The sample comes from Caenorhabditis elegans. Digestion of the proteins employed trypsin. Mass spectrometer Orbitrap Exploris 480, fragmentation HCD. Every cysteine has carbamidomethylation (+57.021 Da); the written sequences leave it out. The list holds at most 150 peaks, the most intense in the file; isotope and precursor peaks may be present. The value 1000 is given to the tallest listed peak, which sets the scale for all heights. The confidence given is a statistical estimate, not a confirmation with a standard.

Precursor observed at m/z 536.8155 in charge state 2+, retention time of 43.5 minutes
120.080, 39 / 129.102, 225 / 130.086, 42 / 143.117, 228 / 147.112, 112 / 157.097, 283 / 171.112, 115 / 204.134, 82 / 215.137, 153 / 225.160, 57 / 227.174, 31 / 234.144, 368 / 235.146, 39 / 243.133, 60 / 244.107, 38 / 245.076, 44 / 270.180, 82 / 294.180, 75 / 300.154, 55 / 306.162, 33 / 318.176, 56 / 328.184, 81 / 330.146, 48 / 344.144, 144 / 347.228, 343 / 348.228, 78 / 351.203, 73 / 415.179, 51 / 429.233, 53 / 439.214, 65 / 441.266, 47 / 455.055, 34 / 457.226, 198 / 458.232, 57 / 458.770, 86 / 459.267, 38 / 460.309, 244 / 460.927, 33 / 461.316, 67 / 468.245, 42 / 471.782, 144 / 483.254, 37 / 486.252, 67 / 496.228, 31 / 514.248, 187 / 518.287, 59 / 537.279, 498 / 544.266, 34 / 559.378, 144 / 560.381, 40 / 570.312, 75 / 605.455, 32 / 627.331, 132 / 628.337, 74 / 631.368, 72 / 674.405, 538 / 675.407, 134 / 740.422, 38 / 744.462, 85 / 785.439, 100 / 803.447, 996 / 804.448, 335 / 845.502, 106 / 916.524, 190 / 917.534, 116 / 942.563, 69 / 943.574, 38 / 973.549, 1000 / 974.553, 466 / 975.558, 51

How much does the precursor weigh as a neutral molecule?
It is 1071.616 Da, since (m/z − 1.00728) × 2 gives that value.

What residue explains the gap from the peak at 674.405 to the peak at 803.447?
The spacing of 129.042 matches glutamate (E), whose residue mass is 129.043.

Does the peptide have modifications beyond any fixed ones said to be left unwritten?
None.

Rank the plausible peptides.
VGIEDVIISK (0.99)

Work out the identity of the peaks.
m/z 129.102: a2+
m/z 130.086: y1-NH3+
m/z 143.117: internal-GI-CO
m/z 147.112: y1+
m/z 157.097: b2+
m/z 171.112: internal-GI
m/z 215.137: internal-IE-CO
m/z 227.174: internal-II
m/z 234.144: y2+
m/z 235.146: y2+ 13C
m/z 243.133: internal-IE
m/z 245.076: internal-ED
m/z 270.180: b3+
m/z 300.154: internal-GIE
m/z 328.184: internal-DVI
m/z 344.144: internal-EDV
m/z 347.228: y3+
m/z 348.228: y3+ 13C
m/z 415.179: internal-GIED
m/z 441.266: internal-DVII
m/z 457.226: internal-IEDV
m/z 458.232: internal-IEDV 13C
m/z 458.770: y8++
m/z 459.267: y8++ 13C
m/z 460.309: y4+
m/z 461.316: y4+ 13C
m/z 486.252: a5+
m/z 514.248: b5+
m/z 559.378: y5+
m/z 560.381: y5+ 13C
m/z 674.405: y6+
m/z 675.407: y6+ 13C
m/z 785.439: y7-H2O+
m/z 803.447: y7+
m/z 804.448: y7+ 13C
m/z 916.524: y8+
m/z 917.534: y8+ 13C
m/z 973.549: y9+
m/z 974.553: y9+ 13C
m/z 975.558: y9+ 13C2

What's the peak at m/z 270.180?
m/z 270.180 corresponds to b3+, i.e. the first 3 residues (VGI), charge 1+.

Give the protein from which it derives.
Pre-mRNA-splicing factor Syf1/CRNKL1-like C-terminal HAT-repeats domain-containing protein (syf-3, A9D4S6), residues 311 to 320.

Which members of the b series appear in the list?
b2, b3 and b5.

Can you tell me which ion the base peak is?
The m/z 973.549 peak is y9+, meaning the last 9 residues (GIEDVIISK), charge 1+.